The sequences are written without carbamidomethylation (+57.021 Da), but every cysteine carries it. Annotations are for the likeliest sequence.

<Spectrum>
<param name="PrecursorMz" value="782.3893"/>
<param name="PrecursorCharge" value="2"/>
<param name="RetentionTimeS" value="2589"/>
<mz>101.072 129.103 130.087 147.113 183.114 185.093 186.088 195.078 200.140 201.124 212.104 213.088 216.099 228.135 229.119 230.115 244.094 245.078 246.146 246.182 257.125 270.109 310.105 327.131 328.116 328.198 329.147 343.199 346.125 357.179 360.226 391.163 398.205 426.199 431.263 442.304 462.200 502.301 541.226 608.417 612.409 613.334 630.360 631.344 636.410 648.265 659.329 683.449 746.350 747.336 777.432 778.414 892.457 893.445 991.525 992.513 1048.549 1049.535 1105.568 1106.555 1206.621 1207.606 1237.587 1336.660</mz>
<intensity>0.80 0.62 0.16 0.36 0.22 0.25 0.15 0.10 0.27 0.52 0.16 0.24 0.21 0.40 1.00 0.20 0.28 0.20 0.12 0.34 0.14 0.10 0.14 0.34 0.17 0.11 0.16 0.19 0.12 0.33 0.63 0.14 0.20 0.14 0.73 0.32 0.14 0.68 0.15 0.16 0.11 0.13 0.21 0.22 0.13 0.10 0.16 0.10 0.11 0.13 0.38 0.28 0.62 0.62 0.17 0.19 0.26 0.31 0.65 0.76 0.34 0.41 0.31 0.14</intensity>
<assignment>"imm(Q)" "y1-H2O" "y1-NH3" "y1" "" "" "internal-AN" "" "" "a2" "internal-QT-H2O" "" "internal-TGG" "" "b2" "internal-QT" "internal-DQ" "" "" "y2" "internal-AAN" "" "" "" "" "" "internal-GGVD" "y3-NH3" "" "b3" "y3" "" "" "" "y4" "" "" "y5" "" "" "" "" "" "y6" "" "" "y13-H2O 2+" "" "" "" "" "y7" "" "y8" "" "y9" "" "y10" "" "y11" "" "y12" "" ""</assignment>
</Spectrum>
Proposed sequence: LDQTGGVDFQ(deam)AANVK (likely, 80%); LDQ(deam)TGGVDFQAANVK (unlikely, 15%)
The peaks do not settle the modification site.
Source protein: Titin (TTN, Q8WZ42)
Location: 13097-13111
Taxon: Homo sapiens
Precursor neutral mass: 1562.764 Da

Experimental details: Biological source: Homo sapiens. Conditions of this sample: clinical group: histologically normal; time: adult; material: heart; extract: basic reversed-phase peptide fractionation; method: basic reversed-phase fractionation, LTQ Orbitrap Velos; fraction: 16. Proteins were proteolysed with trypsin. Fragmentation mode: HCD.